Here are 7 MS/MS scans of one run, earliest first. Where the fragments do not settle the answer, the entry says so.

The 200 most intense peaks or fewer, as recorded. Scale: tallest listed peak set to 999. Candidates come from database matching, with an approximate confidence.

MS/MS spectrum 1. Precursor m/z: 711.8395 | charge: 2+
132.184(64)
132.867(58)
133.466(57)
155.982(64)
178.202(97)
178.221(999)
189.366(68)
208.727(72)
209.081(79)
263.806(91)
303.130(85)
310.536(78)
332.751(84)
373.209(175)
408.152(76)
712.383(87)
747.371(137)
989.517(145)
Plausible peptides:
#1 STNMK[GG]C[Carbamidomethyl]LTPEK (highly likely, 90%)
Mods: a diglycine remnant of ubiquitin on K5 and carbamidomethylation on C6
Calculated mass: 1421.6643 Da
Peak labels: b3 = 303.130, y3 = 373.209, y6 = 747.371, y7 = 989.517

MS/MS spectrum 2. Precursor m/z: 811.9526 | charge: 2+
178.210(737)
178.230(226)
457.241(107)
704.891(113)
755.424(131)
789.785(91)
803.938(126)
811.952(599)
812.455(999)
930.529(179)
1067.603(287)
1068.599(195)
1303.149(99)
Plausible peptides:
#1 ITNQVHGLK[GG]GLNSK (more likely than not, 75%)
#2 ITNQVHGLKGLNSK[GG] (less likely, 15%)
The peaks do not settle the modification site.
Peak labels under the best match: b4 = 457.241, y12 2+ = 704.891, y13 2+ = 755.424, prec 2+ = 811.952, prec 2+ isotope = 812.455, y8 = 930.529, y9 = 1067.603, y9 isotope = 1068.599

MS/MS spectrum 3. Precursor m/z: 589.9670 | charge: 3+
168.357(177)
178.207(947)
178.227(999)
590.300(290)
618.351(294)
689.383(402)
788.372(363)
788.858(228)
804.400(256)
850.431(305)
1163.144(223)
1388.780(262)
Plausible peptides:
#1 EVHIEK[GG]NDAETLQK (highly likely, 90%)
Mods: a diglycine remnant of ubiquitin on K6
Calculated mass: 1766.8799 Da
Peak labels: y5 = 618.351, y6 = 689.383, y7 = 804.400, b6 = 850.431

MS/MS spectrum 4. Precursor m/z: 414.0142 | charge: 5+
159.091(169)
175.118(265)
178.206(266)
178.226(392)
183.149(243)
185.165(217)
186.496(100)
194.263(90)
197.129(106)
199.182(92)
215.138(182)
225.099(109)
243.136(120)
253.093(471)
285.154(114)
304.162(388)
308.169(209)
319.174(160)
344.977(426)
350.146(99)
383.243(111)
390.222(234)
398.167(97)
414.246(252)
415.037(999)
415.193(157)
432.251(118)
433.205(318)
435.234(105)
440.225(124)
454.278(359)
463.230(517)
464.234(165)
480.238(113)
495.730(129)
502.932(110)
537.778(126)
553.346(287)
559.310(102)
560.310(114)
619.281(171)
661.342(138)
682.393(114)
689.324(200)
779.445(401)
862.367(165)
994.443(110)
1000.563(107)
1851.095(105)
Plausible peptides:
#1 VLEQHK[GG]LNKDQWEER (more likely than not, 75%)
#2 VLEQHKLNK[GG]DQWEER (less likely, 15%)
The peaks do not settle the modification site.
Peak labels under the best match: imm(W) = 159.091, y1 = 175.118, a2 = 185.165, y2 = 304.162, y3-H2O = 415.193, y3 = 433.205, y7 2+ = 495.730, y4 = 619.281, y6 = 862.367
Probable second peptide in the scan: DHPLPEVAHVK (3+, m/z 414.56): b2 = 253.093, b3 = 350.146, y4 = 454.278, b4 = 463.230, y5 = 553.346, b6 = 689.324

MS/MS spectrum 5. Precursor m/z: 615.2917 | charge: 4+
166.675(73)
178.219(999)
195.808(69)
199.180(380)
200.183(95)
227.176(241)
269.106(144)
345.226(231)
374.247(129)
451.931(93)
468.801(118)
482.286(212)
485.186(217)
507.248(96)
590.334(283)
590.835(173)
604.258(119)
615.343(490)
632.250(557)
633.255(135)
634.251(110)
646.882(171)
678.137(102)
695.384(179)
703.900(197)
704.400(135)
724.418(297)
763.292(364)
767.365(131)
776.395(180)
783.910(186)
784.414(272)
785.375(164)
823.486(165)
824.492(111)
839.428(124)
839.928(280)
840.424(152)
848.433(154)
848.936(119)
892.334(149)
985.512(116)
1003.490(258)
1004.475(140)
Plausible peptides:
#1 HMSEFMEC[Carbamidomethyl]NLNELVK[GG]HGLR (almost certain, 99%)
Mods: carbamidomethylation on C8 and a diglycine remnant of ubiquitin on K15
Calculated mass: 2457.1352 Da
Peak labels: b2 = 269.106, y3 = 345.226, y4 = 482.286, b4 = 485.186, y9 2+ = 590.334, y9 2+ isotope = 590.835, a5 = 604.258, b5 = 632.250, b5 isotope = 633.255, y10 2+ = 646.882, y11-NH3 2+ = 695.384, y11 2+ = 703.900, y11 2+ isotope = 704.400, y5 = 724.418, b6 = 763.292, y12 2+ = 783.910, y12 2+ isotope = 784.414, y6 = 823.486, y6 isotope = 824.492, y13-H2O 2+ = 839.428, y13-NH3 2+ = 839.928, y13-NH3 2+ isotope = 840.424, y13 2+ = 848.433, y13 2+ isotope = 848.936, b7 = 892.334

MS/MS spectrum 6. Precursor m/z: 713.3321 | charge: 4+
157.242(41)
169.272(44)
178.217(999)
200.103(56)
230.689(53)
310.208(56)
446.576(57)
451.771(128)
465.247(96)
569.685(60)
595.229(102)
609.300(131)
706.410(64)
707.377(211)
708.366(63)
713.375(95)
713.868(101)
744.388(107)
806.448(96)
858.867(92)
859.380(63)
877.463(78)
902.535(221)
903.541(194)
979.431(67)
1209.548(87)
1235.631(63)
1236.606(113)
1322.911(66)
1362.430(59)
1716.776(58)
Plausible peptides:
#1 HVDLLEVAQETDGFSGSDLK[GG]EMC[Carbamidomethyl]R (highly likely, 90%)
Mods: a diglycine remnant of ubiquitin on K20 and carbamidomethylation on C23
Calculated mass: 2849.2960 Da
Peak labels: b4 = 465.247, y4 = 595.229, b11-H2O 2+ = 609.300, b6 = 707.377, b7 = 806.448, y14 2+ = 858.867, b8 = 877.463, y9 = 1209.548, b11 = 1235.631

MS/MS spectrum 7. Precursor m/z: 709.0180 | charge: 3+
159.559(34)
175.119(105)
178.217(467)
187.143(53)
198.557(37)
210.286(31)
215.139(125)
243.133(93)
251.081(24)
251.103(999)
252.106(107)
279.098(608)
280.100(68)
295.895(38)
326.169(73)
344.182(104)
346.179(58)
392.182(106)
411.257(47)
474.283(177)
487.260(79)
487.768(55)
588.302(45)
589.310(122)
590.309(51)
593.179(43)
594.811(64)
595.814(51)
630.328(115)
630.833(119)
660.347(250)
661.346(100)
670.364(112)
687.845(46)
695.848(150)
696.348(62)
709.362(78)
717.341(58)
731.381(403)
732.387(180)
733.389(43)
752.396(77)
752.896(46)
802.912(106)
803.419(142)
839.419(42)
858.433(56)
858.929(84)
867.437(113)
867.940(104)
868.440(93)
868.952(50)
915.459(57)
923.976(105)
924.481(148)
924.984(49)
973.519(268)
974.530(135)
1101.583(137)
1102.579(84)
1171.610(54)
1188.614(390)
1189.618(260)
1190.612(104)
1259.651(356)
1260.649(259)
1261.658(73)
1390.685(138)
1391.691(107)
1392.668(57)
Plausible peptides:
#1 DYLETLMASQK[GG]AADWIR (almost certain, 99%)
Mods: a diglycine remnant of ubiquitin on K11
Calculated mass: 2124.0310 Da
Peak labels: y1 = 175.119, int(TL-CO) = 187.143, int(TL) = 215.139, int(LE) = 243.133, a2 = 251.103, a2 isotope = 252.106, b2 = 279.098, b2 isotope = 280.100, int(LET-H2O) = 326.169, int(LET) = 344.182, int(TLM) = 346.179, b3 = 392.182, y3 = 474.283, y7 2+ = 487.260, y4 = 589.310, y4 isotope = 590.309, y9 2+ = 594.811, y10 2+ = 630.328, y10 2+ isotope = 630.833, y5 = 660.347, y5 isotope = 661.346, y11 2+ = 695.848, y11 2+ isotope = 696.348, b6-H2O = 717.341, y6 = 731.381, y6 isotope = 732.387, y6 2nd isotope = 733.389, y12 2+ = 752.396, y12 2+ isotope = 752.896, y13 2+ = 802.912, y13 2+ isotope = 803.419, y14-H2O 2+ = 858.433, y14-NH3 2+ = 858.929, y14 2+ = 867.437, y14 2+ isotope = 867.940, y14 2+ 2nd isotope = 868.440, y15-NH3 2+ = 915.459, y15 2+ = 923.976, y15 2+ isotope = 924.481, y15 2+ 2nd isotope = 924.984, y7 = 973.519, y7 isotope = 974.530, y8 = 1101.583, y8 isotope = 1102.579, y9 = 1188.614, y9 isotope = 1189.618, y9 2nd isotope = 1190.612, y10 = 1259.651, y10 isotope = 1260.649, y10 2nd isotope = 1261.658, y11 = 1390.685, y11 isotope = 1391.691

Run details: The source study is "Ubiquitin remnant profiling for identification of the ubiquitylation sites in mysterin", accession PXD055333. The sample was prepared from Homo sapiens. Recorded for this sample: strain: HEK293T; material: cells; genotype: mysterin wild type overexpression; extract: K-ε-GG ubiquitin remnant peptide enrichment. The enzyme used for digestion was trypsin. Instrument: Orbitrap Fusion Lumos (fragmentation by HCD).